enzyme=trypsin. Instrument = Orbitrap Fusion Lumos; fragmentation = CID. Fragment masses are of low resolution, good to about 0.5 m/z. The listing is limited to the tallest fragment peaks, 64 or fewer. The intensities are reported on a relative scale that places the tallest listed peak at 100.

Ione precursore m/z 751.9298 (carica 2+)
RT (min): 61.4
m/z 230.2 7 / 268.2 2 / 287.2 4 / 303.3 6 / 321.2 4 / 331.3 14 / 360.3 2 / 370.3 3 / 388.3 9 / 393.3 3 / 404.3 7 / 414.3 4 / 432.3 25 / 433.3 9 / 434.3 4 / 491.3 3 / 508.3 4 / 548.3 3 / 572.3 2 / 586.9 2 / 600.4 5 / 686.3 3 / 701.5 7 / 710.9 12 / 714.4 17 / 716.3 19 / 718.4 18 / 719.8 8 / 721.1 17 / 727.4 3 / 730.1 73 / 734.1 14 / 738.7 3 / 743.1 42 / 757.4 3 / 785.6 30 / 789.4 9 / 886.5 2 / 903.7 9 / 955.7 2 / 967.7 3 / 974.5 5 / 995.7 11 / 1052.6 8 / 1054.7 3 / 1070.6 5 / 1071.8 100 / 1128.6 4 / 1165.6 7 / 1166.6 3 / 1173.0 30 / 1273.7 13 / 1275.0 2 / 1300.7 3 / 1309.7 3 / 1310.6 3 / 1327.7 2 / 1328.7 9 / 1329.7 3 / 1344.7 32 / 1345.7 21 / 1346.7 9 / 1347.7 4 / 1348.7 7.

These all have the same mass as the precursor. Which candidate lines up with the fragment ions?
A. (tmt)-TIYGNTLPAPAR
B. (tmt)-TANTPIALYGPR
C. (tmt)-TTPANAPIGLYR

Final answer: C, (tmt)-TTPANAPIGLYR. Count the b and y ions that match: 5 for A, 7 for B and 17 for C.

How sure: 0.99
Fragment ions: y10 (1071.8); precursor-H2O²⁺ (743.1); y11 (1173.0); b6 (785.6); b2 (432.3); y6 (718.4); b5 (714.4); b1 (331.3); b8 (995.7); y7 (789.4); y8 (903.7); b11 (1328.7); b9 (1052.6); a2 (404.3); b10 (1165.6); y6-NH3 (701.5); a1 (303.3); b4 (600.4); y9 (974.5); b2-H2O (414.3); y4 (508.3); y2-NH3 (321.2); y4-NH3 (491.3); a6 (757.4); b11 iso1 (1329.7); a8 (967.7); b10 iso1 (1166.6); a5 (686.3); y10-NH3 (1054.7); a4 (572.3); y8-NH3 (886.5); y11²⁺ (586.9)